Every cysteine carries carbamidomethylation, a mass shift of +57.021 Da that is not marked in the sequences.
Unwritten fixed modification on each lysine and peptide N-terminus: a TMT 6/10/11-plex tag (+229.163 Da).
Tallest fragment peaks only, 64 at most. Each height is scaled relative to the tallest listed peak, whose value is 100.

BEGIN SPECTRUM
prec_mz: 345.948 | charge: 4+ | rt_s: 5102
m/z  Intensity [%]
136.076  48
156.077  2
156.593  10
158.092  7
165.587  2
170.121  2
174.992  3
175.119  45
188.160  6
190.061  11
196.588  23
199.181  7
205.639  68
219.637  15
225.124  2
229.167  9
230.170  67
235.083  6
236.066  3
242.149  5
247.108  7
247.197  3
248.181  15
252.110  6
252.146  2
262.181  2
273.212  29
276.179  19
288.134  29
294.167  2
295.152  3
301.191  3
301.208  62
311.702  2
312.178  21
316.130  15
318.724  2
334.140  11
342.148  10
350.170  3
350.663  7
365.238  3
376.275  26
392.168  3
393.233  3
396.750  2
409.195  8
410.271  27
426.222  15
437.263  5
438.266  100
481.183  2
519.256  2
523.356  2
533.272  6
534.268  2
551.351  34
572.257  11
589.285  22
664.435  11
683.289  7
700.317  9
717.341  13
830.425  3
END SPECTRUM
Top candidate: AHLLQYNHR 99%
Matched intensity: 66%; Bond coverage: 8 of 8; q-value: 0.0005; Protein: Galectin-3 (LGALS3, P17931); Protein positions: 216-224; Specificity: one end was not made by the enzyme
Interpreted peaks:
m/z 136.076: imm(Y)
m/z 156.593: y2++
m/z 158.092: y1-NH3+
m/z 175.119: y1+
m/z 219.637: b2++
m/z 230.170: cleaved tag
m/z 242.149: int LQ
m/z 252.110: int NH
m/z 273.212: a1+
m/z 276.179: b3++
m/z 294.167: y2-H2O+
m/z 295.152: y2-NH3+
m/z 301.208: b1+
m/z 312.178: y2+
m/z 350.663: y5-NH3++
m/z 396.750: b5++
m/z 409.195: y3-NH3+
m/z 410.271: a2+
m/z 426.222: y3+
m/z 438.266: b2+
m/z 519.256: int LQYN
m/z 523.356: a3+
m/z 551.351: b3+
m/z 572.257: y4-NH3+
m/z 589.285: y4+
m/z 664.435: b4+
m/z 700.317: y5-NH3+
m/z 717.341: y5+
m/z 830.425: y6+

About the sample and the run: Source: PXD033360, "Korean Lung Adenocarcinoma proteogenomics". Derived from Homo sapiens. Proteins were subjected to digestion with trypsin. Setup: Q Exactive, HCD.